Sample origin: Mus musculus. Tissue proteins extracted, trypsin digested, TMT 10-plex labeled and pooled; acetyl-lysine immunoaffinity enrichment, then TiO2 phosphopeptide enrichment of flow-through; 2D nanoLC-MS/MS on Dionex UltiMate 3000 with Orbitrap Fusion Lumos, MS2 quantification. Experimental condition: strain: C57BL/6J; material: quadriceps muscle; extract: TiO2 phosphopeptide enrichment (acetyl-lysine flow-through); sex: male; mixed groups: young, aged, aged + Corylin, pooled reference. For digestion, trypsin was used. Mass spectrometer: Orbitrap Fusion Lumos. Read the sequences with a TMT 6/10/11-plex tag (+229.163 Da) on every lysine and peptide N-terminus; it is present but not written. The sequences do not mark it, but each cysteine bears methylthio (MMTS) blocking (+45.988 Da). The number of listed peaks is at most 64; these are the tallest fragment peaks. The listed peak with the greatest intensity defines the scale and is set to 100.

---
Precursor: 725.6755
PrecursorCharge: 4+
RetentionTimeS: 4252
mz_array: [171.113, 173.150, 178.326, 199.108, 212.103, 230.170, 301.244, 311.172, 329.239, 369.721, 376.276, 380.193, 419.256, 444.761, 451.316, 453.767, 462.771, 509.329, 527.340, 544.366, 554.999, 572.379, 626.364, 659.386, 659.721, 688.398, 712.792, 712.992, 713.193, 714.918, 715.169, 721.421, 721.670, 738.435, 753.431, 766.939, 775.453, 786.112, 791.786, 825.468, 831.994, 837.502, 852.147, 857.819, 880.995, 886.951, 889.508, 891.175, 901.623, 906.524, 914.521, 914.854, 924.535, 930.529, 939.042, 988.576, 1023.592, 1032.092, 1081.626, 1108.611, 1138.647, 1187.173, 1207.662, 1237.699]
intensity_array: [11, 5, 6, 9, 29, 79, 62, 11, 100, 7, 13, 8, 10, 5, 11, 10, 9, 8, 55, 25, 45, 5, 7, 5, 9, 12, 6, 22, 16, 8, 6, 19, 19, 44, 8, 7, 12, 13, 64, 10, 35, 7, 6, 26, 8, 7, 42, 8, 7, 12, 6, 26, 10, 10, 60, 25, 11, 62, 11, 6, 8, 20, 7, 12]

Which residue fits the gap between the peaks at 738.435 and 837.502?
Observed 99.067, residue mass 99.068, matched to valine (V).

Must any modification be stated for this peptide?
No modification to report.

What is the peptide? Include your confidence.
VPTPNVSVVDLTCRLEKPAK
Confidence in the match: 99%
Also possible: none in contention

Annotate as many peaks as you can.
171.113 internal PT-CO; 199.108 internal PT; 212.103 internal PN; 230.170 whole tag; 301.244 a1; 311.172 internal PNV; 329.239 b1; 376.276 y1; 451.316 y4++; 509.329 b3-H2O; 527.340 b3; 544.366 y3; 554.999 y10+++; 572.379 y6++; 626.364 y12+++; 659.386 y13+++; 659.721 y13+++ isotope; 688.398 y14+++; 721.421 y15+++; 738.435 b5; 766.939 y9-NH3++; 775.453 y9++; 786.112 b17+++; 791.786 y17+++; 825.468 y18+++; 831.994 y10++; 837.502 b6; 857.819 y19+++; 880.995 y11-NH3++; 889.508 y11++; 901.623 y4; 906.524 b7-H2O; 924.535 b7; 930.529 y12-NH3++; 939.042 y12++; 988.576 y13++; 1032.092 y14++; 1081.626 y15++; 1138.647 y16++; 1187.173 y17++; 1237.699 b10

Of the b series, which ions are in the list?
b1, b3, b5, b6, b7, b10 and b17.

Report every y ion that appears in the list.
y1, y3, y4, y6, y9, y10, y11, y12, y13, y14, y15, y16, y17, y18 and y19.

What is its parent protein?
Glyceraldehyde-3-phosphate dehydrogenase (Gapdh, P16858), residues 233 to 252; number of other genes with the same peptide: 1.